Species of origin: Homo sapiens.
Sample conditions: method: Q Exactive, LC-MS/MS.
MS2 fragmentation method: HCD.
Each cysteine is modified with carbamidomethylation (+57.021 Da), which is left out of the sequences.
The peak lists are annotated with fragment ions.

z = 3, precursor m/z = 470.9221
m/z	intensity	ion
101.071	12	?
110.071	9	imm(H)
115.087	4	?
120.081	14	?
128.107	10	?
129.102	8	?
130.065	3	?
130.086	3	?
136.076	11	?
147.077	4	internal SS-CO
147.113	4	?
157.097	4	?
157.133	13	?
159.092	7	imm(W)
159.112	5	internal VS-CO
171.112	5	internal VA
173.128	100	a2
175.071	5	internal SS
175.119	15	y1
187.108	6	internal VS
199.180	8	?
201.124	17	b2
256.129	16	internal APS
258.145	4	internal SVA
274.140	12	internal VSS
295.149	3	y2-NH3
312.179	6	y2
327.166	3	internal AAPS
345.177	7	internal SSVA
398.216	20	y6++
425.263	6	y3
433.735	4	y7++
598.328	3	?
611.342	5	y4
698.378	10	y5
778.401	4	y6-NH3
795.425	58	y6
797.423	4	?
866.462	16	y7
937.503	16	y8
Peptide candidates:
  TVSSVAAPSWLHR: 0.99
Modified residues: none | Formula: C63H99N19O18 | Species: Homo sapiens | Measured neutral mass: 1409.744 Da